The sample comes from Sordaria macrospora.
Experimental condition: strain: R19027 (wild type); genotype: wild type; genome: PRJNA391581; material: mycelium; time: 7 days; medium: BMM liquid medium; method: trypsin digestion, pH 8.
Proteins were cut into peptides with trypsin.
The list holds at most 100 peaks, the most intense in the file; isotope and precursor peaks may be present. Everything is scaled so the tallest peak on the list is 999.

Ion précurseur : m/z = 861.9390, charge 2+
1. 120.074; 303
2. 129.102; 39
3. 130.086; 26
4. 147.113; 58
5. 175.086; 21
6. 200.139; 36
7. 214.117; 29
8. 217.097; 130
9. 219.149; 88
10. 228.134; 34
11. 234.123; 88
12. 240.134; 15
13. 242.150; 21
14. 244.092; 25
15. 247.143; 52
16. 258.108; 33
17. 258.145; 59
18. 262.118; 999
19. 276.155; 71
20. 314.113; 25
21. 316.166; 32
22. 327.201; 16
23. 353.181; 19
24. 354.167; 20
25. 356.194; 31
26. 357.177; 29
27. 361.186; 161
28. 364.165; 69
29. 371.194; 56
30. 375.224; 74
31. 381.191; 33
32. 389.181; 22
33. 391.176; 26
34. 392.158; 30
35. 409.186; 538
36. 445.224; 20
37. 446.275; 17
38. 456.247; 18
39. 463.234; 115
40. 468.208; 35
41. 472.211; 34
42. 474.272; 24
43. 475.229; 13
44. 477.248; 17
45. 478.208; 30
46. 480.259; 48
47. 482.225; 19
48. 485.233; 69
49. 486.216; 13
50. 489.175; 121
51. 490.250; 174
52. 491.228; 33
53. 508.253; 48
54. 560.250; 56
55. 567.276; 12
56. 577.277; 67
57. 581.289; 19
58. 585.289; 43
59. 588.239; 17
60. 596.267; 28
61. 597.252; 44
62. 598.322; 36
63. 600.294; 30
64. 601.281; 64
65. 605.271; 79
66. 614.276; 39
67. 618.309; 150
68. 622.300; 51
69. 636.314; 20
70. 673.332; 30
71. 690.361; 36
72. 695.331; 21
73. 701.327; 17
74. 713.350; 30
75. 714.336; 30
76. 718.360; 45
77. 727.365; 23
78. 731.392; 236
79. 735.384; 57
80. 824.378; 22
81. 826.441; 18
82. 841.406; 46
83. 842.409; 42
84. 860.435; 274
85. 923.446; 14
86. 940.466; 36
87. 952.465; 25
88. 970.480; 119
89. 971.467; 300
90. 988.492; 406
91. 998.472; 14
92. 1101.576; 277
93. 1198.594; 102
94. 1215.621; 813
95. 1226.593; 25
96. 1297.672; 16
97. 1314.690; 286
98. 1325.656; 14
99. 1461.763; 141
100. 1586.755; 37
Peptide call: FNFVNIQELQDVEK, probability 0.99
PTMs: none
Molecular formula: C78H119N19O25
Error: +0.6 ppm
Explained intensity: 74%
Protein match: Replication protein A subunit (SMACR_03113, A0A8S9A2D6)
Protein positions: 291-304
Protein's organism: Sordaria macrospora
Neutral mass: 1721.863 Da
Residues whose order the peaks leave open: F1-N2, Q7-E8
Identified fragments: y1-18 at 129.102, y1-17 at 130.086, y1 at 147.113, internal NI-28 at 200.139, internal VN at 214.117, internal FV-28 at 219.149, internal NI at 228.134, a2 at 234.123, internal IQ at 242.150, internal QD at 244.092, internal FV at 247.143, internal QE at 258.108, y2-18 at 258.145, b2 at 262.118, y2 at 276.155, internal VNI at 327.201, internal IQE-18 at 353.181, internal NIQ at 356.194, internal LQD at 357.177, internal NFV at 361.186, internal IQE at 371.194, y3 at 375.224, a3 at 381.191, b3-18 at 391.176, b3-17 at 392.158, b3 at 409.186, internal LQDV at 456.247, internal FVNI at 474.272, internal NFVN at 475.229, a4 at 480.259, internal NIQE at 485.233, internal ELQD at 486.216, y4 at 490.250, b4-17 at 491.228, b4 at 508.253, y5-18 at 600.294, y5-17 at 601.281, b5-17 at 605.271, y5 at 618.309, b5 at 622.300, b6-17 at 718.360, y6 at 731.392, b6 at 735.384, y8-18 at 970.480, y8-17 at 971.467, y8 at 988.492, y9 at 1101.576, y10-17 at 1198.594, y10 at 1215.621, y11-17 at 1297.672, y11 at 1314.690, y12 at 1461.763